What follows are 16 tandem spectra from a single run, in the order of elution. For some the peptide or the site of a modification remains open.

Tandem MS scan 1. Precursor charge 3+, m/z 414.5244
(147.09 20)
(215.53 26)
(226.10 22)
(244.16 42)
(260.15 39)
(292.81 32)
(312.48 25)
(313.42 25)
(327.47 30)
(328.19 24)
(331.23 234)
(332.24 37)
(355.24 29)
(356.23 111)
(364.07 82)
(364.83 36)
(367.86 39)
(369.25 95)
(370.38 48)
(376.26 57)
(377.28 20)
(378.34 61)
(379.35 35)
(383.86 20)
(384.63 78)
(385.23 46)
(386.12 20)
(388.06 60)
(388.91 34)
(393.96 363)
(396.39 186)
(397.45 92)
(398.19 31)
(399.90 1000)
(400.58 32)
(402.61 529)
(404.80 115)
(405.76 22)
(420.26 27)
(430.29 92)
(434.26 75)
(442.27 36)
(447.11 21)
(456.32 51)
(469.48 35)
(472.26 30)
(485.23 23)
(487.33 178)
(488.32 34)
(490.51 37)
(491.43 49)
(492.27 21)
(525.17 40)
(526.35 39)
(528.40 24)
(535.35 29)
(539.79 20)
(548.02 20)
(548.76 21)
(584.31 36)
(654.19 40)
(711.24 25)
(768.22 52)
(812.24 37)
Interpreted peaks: 147.09 is y1, 260.15 is y2, 331.23 is y3, 430.29 is y4, 487.33 is y5, 525.17 is b4, 654.19 is b5, 812.24 is b7, 226.10 is b2-H2O, 369.25 is b6-H2O²⁺, 488.32 is y5+i
Proposed peptide: DKLDETGVALK and an iron(III) ion in place of three protons (+52.911 Da), position not fixed by the fragments, very likely

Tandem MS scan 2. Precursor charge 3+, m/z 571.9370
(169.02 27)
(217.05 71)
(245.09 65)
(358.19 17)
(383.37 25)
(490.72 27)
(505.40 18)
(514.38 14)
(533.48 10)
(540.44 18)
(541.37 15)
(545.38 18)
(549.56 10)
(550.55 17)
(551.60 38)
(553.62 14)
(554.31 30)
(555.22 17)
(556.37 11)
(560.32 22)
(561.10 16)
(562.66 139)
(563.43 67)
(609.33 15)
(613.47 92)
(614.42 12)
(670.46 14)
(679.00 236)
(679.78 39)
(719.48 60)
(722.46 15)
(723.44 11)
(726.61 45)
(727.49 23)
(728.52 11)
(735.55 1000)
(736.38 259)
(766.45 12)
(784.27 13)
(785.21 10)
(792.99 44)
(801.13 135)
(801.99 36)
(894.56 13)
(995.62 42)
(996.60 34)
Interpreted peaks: 562.66 is y10²⁺, 613.47 is y11²⁺, 679.00 is y12²⁺, 735.55 is y13²⁺, 490.72 is y13³⁺, 801.13 is y14²⁺, 245.09 is b2, 217.05 is a2
Proposed peptide: IMIMTDQDQD[Dehydrated]GSHIK, toss-up; else IMIMT[Dehydrated]DQDQDGSHIK, long shot; else IMIMTD[Dehydrated]QDQDGSHIK, long shot; else IMIMTDQD[Dehydrated]QDGSHIK, long shot

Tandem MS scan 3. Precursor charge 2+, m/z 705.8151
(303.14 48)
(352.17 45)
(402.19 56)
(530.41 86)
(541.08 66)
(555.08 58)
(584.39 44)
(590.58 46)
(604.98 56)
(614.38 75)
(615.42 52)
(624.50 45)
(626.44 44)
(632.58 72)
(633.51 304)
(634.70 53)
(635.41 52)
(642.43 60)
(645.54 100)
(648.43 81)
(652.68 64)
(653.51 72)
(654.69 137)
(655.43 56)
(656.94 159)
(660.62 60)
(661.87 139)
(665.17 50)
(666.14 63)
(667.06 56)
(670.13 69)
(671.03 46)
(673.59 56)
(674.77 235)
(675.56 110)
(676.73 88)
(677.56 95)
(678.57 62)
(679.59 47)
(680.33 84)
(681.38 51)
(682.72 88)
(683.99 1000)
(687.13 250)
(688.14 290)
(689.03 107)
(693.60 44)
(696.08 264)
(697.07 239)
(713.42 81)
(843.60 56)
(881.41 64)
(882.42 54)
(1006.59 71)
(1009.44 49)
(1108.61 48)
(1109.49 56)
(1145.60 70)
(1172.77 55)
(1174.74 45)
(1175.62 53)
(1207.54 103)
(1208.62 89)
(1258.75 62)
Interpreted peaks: 303.14 is y3, 402.19 is y4, 530.41 is y5, 645.54 is y6, 843.60 is y8, 1006.59 is y9, 1174.74 is y10, 881.41 is b7, 1009.44 is b8, 1108.61 is b9, 1207.54 is b10, 1208.62 is b10+i
Proposed peptide: HVDYVVDQVVGK plus an iron(III) ion in place of three protons (+52.911 Da), site not determined, toss-up

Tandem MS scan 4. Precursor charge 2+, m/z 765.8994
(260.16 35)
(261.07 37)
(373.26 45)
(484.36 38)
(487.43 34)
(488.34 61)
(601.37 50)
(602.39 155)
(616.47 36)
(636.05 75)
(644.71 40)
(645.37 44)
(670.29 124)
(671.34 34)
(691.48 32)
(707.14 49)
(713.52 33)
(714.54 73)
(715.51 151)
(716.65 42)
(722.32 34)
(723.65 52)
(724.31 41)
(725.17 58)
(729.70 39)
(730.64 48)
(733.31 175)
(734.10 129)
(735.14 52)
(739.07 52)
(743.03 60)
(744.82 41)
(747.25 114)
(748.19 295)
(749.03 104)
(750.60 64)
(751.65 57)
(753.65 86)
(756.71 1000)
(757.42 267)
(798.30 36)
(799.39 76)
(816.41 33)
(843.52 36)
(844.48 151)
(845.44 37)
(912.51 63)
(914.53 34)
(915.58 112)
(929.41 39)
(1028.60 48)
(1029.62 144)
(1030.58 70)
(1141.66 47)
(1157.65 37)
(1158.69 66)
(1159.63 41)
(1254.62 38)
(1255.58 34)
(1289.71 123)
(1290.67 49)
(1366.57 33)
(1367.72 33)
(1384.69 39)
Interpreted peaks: 260.16 is y2, 488.34 is y4, 602.39 is y5, 715.51 is y6, 844.48 is y7, 915.58 is y8, 1029.62 is y9, 1289.71 is y11, 645.37 is y11²⁺, 616.47 is b5, 816.41 is b7, 929.41 is b8, 1384.69 is b12, 484.36 is b4-H2O, 670.29 is b6-NH3, 799.39 is b7-NH3, 912.51 is b8-NH3, 1254.62 is b11-NH3, 1367.72 is b12-NH3, 756.71 is prec-H2O²⁺, 671.34 is b6-NH3+i, 716.65 is y6+i, 845.44 is y7+i, 1030.58 is y9+i, 1255.58 is b11-NH3+i, 1290.67 is y11+i
Proposed peptide: QIMENAEINN[Deamidated]IIK, likely; else QIMENAEIN[Deamidated]NIIK, long shot

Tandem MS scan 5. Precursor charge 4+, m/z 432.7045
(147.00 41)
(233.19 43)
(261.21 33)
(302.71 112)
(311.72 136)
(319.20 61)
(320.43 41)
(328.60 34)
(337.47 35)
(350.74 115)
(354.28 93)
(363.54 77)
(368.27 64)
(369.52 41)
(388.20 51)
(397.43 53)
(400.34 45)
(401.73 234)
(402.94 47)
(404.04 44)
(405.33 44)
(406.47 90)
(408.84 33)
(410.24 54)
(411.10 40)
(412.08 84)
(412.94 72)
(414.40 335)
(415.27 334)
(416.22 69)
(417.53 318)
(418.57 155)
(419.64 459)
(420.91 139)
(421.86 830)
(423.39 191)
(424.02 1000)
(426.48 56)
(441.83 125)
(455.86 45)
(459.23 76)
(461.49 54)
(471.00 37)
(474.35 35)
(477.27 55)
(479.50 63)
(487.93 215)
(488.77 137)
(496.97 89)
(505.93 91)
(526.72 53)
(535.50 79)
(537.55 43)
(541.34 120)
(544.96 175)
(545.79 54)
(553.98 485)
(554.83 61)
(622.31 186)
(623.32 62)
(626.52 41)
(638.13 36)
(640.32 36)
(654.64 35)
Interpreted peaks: 319.20 is y3, 477.27 is y5, 640.32 is y6, 350.74 is b6²⁺, 414.40 is b7²⁺, 544.96 is b9²⁺, 622.31 is y6-H2O, 441.83 is y8-H2O²⁺, 505.93 is y9-H2O²⁺
Proposed peptide: LHGLPEQFLYGTATK + an iron(III) ion in place of three protons (+52.911 Da) (site open), very likely

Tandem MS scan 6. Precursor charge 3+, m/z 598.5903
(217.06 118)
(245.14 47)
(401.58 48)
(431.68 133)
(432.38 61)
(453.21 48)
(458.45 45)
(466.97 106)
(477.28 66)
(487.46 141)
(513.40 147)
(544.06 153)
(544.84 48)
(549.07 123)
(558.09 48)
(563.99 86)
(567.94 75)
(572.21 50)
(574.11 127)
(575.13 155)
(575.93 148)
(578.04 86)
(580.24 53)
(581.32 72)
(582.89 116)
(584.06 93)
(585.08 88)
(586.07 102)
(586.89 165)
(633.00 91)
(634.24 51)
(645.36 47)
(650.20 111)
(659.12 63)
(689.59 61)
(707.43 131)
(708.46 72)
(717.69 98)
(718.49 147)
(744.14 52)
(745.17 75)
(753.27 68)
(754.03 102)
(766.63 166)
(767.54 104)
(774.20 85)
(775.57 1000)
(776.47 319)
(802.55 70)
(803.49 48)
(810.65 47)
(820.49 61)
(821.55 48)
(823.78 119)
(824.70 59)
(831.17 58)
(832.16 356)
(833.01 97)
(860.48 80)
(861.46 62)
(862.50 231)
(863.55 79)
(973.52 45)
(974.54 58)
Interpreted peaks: 862.50 is y7, 431.68 is y7²⁺, 549.07 is y9²⁺, 633.00 is y10²⁺, 689.59 is y11²⁺, 717.69 is y12²⁺, 775.57 is y13²⁺, 832.16 is y14²⁺, 245.14 is b2, 466.97 is b8²⁺, 217.06 is a2, 863.55 is y7+i
Proposed peptide: MLDGLDPHPMLPNYK + an iron(III) ion in place of three protons (+52.911 Da) (site open), very likely

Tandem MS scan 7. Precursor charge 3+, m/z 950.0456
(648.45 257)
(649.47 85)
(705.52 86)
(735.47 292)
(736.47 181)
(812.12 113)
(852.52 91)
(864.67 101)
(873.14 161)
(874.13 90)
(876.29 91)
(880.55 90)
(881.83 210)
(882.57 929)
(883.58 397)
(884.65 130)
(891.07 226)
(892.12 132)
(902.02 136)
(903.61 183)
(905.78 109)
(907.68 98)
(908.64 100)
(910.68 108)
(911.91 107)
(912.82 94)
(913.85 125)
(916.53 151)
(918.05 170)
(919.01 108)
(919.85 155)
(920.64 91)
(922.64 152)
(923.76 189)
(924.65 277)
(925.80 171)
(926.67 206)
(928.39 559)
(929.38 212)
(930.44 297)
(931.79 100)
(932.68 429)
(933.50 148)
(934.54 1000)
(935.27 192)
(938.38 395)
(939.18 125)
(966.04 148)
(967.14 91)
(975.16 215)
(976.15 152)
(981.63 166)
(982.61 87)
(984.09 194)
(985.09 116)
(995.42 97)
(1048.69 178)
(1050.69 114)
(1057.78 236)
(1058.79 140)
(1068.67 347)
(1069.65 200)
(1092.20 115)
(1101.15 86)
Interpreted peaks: nothing assigned
Proposed peptide: no confident match

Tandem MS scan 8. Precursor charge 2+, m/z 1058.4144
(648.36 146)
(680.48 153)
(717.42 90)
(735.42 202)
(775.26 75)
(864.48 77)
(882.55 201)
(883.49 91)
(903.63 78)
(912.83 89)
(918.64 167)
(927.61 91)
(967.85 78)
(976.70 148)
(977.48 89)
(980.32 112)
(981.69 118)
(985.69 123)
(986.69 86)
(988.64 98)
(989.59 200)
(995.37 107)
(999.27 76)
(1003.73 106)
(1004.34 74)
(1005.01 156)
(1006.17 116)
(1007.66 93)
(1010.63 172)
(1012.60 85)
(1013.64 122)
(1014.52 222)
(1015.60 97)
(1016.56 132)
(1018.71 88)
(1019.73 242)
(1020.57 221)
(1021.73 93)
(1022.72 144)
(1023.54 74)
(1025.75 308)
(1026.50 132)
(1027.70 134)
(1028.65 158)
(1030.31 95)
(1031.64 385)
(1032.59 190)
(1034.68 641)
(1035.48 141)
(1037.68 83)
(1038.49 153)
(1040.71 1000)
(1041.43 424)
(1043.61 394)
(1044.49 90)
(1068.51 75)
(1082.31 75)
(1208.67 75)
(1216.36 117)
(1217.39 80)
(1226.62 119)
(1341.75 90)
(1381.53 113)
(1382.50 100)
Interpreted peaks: 648.36 is y6, 735.42 is y7, 882.55 is y8, 981.69 is y9, 1068.51 is y10, 1226.62 is y12, 1341.75 is y13, 927.61 is y17²⁺, 775.26 is b6, 1381.53 is b12, 717.42 is y7-H2O, 864.48 is y8-H2O, 1208.67 is y12-H2O, 1030.31 is b9-H2O, 1216.36 is b11-H2O, 883.49 is y8+i, 1382.50 is b12+i
Proposed peptide: FDSNEEDSASVFSPSFGLK with an iron(III) ion in place of three protons (+52.911 Da) (unlocalised), very likely

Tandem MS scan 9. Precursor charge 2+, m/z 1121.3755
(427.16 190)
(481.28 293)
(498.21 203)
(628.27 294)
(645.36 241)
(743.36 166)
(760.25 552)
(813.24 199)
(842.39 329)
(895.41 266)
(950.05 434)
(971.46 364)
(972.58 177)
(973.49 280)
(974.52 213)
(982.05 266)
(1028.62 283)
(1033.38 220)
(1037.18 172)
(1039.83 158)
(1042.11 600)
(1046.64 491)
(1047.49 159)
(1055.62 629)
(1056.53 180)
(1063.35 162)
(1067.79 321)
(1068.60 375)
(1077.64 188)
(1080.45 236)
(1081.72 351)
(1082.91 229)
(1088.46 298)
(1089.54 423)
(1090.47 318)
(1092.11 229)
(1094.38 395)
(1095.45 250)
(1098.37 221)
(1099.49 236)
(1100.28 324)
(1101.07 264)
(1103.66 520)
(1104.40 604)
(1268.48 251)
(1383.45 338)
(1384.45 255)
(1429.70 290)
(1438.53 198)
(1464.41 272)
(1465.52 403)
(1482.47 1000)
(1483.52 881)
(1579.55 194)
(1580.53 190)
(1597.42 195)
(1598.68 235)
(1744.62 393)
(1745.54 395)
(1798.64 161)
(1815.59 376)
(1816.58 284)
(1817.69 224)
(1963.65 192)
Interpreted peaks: 427.16 is y3, 498.21 is y4, 645.36 is y5, 760.25 is y6, 1089.54 is y9, 895.41 is b7, 1268.48 is b10, 1383.45 is b11, 1482.47 is b12, 1597.42 is b13, 1744.62 is b14, 1815.59 is b15, 481.28 is y4-NH3, 628.27 is y5-NH3, 743.36 is y6-NH3, 842.39 is y7-NH3, 1464.41 is b12-H2O, 1579.55 is b13-H2O, 1090.47 is y9+i, 1384.45 is b11+i, 1483.52 is b12+i, 1580.53 is b13-H2O+i, 1745.54 is b14+i, 1816.58 is b15+i
Proposed peptide: YFAESDEEEDDVDFAM[Oxidation]FN with an iron(III) ion in place of three protons (+52.911 Da); the site is not settled, toss-up

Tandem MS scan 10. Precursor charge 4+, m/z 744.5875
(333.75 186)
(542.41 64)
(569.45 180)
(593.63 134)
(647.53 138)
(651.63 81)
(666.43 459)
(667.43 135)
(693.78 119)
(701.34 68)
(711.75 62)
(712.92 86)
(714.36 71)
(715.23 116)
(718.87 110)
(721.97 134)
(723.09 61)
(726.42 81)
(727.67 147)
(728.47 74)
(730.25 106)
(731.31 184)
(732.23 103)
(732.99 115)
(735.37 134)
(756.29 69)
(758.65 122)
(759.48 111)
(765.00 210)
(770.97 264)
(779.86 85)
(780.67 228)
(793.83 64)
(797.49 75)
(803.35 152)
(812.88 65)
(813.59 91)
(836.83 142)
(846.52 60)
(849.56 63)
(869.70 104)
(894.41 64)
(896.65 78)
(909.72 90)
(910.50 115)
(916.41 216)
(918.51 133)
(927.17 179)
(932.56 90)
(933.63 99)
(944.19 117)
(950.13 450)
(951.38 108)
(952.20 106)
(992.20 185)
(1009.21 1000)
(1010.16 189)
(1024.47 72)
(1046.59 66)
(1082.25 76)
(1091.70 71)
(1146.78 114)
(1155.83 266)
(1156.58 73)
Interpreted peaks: 569.45 is y5, 666.43 is y6, 333.75 is y6²⁺, 896.65 is y8, 647.53 is y11²⁺, 812.88 is y14²⁺, 869.70 is y15²⁺, 927.17 is y16²⁺, 1024.47 is b9, 992.20 is b17²⁺, 1155.83 is b20²⁺, 667.43 is y6+i
Proposed peptide: KTSFDQDSDVDIFPSDFPTEPPSLPR with a calcium ion in place of two protons (+37.947 Da) (unlocalised), toss-up

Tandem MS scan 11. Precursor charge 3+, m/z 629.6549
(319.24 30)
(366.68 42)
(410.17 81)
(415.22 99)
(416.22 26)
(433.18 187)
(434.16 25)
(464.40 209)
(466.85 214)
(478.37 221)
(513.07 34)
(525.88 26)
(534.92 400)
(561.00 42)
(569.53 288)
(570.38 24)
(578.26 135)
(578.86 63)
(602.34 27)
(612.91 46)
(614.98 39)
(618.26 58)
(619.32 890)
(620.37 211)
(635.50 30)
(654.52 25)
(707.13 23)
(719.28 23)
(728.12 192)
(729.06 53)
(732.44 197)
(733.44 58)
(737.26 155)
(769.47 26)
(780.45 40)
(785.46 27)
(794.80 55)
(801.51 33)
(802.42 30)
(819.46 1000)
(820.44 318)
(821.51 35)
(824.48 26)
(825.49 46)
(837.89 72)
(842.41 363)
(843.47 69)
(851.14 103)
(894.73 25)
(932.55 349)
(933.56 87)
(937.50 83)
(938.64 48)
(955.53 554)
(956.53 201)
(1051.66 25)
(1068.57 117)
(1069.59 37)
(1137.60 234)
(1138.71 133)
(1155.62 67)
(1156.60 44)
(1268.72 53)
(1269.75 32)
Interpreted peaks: 319.24 is y3, 433.18 is y4, 619.32 is y5, 732.44 is y6, 366.68 is y6²⁺, 819.46 is y7, 410.17 is y7²⁺, 932.55 is y8, 466.85 is y8²⁺, 737.26 is y13²⁺, 851.14 is y15²⁺, 415.22 is b4, 955.53 is b9, 478.37 is b9²⁺, 1068.57 is b10, 534.92 is b10²⁺, 1155.62 is b11, 578.26 is b11²⁺, 1268.72 is b12, 602.34 is y5-NH3, 801.51 is y7-H2O, 824.48 is b8-H2O, 937.50 is b9-H2O, 525.88 is b10-H2O²⁺, 1137.60 is b11-H2O, 569.53 is b11-H2O²⁺, 728.12 is b13²⁺ or y13-H2O²⁺, 842.41 is b8 or b15²⁺, 434.16 is y4+i, 620.37 is y5+i, 733.44 is y6+i, 820.44 is y7+i, 933.56 is y8+i, 938.64 is b9-H2O+i, 956.53 is b9+i, 1069.59 is b10+i, 1138.71 is b11-H2O+i, 1156.60 is b11+i, 1269.75 is b12+i
Proposed peptide: VSIDPESNIISIWNN[Deamidated]GK, very likely; else VSIDPESNIISIWN[Deamidated]NGK, long shot

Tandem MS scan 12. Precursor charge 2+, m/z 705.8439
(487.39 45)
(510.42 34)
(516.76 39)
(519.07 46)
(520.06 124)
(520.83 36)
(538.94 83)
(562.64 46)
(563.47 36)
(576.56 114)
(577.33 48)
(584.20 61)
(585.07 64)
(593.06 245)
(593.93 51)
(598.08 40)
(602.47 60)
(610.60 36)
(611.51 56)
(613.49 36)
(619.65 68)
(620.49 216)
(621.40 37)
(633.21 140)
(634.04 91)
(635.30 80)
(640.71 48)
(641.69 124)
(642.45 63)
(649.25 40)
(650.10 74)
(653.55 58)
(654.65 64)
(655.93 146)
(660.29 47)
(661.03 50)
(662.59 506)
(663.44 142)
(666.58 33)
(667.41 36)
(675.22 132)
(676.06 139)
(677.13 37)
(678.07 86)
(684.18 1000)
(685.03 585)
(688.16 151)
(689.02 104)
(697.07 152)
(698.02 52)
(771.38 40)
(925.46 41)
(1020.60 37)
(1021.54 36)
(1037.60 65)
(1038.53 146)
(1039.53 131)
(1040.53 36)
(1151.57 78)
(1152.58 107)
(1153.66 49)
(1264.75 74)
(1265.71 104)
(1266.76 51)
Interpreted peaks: 487.39 is y4, 1037.60 is y9, 593.06 is y10²⁺, 641.69 is b6, 1038.53 is b9, 1151.57 is b10, 1264.75 is b11, 697.07 is prec-H2O²⁺
Proposed peptide: LLFPAVDDNLLK + an iron(III) ion in place of three protons (+52.911 Da) (site open), toss-up

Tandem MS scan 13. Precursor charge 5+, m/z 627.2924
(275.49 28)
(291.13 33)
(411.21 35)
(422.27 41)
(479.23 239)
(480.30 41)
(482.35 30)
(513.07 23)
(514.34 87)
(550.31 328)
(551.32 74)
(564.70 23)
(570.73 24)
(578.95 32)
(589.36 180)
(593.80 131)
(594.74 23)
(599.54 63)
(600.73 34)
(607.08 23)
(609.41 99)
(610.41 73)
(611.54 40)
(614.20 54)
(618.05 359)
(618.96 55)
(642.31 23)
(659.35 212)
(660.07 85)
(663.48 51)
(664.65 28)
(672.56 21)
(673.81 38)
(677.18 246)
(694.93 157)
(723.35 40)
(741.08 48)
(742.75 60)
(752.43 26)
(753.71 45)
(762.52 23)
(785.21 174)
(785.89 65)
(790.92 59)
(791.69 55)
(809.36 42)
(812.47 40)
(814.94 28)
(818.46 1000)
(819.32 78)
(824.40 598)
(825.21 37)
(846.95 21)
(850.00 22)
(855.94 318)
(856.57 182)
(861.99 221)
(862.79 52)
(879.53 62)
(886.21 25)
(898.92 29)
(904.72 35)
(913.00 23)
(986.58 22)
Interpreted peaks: 291.13 is y3, 422.27 is y4, 479.23 is y5, 550.31 is y6, 663.48 is y7, 762.52 is y8, 818.46 is y15²⁺, 660.07 is y18³⁺, 824.40 is b21³⁺, 861.99 is b22³⁺, 411.21 is b4-H2O, 480.30 is y5+i, 551.32 is y6+i, 664.65 is y7+i
Proposed peptide: EDLAAFVEELDKVESQEREDVLAGMSGK, carrying a calcium ion in place of two protons (+37.947 Da) at an undetermined site, toss-up

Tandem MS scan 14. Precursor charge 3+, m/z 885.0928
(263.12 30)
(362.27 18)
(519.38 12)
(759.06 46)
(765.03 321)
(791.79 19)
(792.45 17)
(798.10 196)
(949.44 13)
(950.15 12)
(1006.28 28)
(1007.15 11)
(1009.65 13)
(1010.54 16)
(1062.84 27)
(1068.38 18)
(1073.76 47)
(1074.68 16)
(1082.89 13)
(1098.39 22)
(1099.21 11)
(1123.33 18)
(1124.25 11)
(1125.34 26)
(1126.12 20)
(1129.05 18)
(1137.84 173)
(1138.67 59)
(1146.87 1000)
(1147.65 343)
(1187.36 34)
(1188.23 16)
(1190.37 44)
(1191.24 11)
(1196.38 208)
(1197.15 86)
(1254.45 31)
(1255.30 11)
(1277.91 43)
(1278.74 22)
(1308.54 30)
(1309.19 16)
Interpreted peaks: 1006.28 is y17²⁺, 1062.84 is y18²⁺, 1098.39 is y19²⁺, 1146.87 is y20²⁺, 765.03 is y20³⁺, 1196.38 is y21²⁺, 798.10 is y21³⁺, 1277.91 is y22²⁺, 263.12 is b2, 1125.34 is b20²⁺, 1190.37 is b21²⁺, 1254.45 is b22²⁺, 1137.84 is y20-H2O²⁺
Proposed peptide: VYVPALIFGQLLTSSNYDDDEKK with a calcium ion in place of two protons (+37.947 Da) (unlocalised), toss-up

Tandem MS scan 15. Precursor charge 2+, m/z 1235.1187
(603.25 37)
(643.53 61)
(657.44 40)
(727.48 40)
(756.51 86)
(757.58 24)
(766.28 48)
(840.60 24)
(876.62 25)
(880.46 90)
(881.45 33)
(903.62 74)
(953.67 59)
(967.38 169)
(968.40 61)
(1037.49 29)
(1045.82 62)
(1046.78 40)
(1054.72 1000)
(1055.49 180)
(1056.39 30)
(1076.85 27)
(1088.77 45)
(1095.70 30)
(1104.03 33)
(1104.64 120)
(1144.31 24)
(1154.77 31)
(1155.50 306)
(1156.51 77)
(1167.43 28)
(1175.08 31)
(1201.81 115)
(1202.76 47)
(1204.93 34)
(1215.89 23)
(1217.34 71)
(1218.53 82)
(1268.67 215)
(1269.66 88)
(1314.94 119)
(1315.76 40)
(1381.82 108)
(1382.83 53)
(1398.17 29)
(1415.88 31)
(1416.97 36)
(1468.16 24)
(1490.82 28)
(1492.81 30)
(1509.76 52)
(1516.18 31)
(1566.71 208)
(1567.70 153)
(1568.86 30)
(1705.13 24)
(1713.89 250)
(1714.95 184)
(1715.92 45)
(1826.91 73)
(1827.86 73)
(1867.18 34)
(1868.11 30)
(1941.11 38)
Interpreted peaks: 603.25 is y5, 766.28 is y6, 880.46 is y7, 967.38 is y8, 1155.50 is y10, 1268.67 is y11, 1381.82 is y12, 1509.76 is y13, 1566.71 is y14, 1713.89 is y15, 1826.91 is y16, 1054.72 is y19²⁺, 643.53 is b6, 756.51 is b7, 903.62 is b8, 1088.77 is b10, 1201.81 is b11, 1314.94 is b12, 1415.88 is b13, 1867.18 is b17, 1037.49 is y9-NH3, 1492.81 is y13-NH3, 757.58 is b7+i, 881.45 is y7+i, 968.40 is y8+i, 1156.51 is y10+i, 1202.76 is b11+i, 1269.66 is y11+i, 1315.76 is b12+i, 1382.83 is y12+i, 1567.70 is y14+i, 1714.95 is y15+i, 1827.86 is y16+i, 1868.11 is b17+i
Proposed peptide: VYVPALIFGQLLTSSNYD[Dehydrated]DDEK, long shot; else VYVPALIFGQLLTSSNYDD[Dehydrated]DEK, long shot; else VYVPALIFGQLLTSSNYDDD[Dehydrated]EK, long shot; else VYVPALIFGQLLTSSNYDDDE[Dehydrated]K, long shot

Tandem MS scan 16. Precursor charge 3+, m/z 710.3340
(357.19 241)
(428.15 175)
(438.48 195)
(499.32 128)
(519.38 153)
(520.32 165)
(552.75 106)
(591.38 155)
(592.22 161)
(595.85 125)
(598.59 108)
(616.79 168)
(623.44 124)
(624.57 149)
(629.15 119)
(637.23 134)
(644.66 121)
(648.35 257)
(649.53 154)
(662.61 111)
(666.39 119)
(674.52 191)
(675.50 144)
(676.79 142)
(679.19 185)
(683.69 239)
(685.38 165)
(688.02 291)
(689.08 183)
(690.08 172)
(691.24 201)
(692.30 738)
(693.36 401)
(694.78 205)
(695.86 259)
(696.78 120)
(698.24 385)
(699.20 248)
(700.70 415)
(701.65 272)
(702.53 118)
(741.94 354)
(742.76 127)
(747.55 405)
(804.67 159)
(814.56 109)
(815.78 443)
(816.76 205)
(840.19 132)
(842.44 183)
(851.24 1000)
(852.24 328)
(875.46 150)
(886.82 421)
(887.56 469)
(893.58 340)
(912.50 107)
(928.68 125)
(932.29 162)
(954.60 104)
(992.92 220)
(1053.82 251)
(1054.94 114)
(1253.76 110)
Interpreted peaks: nothing assigned
Proposed peptide: unidentified

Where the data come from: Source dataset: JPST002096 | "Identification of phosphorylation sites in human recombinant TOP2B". The biological source of the sample is Homo sapiens. The study asks how ERK1 and ERK2 regulate TOP2B during immediate early gene transcription. Recombinant deubiquitinated human TOP2B purified from HEK293 cells was phosphorylated in vitro by ERK1 or ERK2 forms, or given kinase storage buffer only, and the TOP2B gel band was analysed to map phosphorylation sites. Protease used: trypsin. MS2 fragmentation method: CID. Low-resolution MS/MS; allow 0.5 m/z on fragment masses.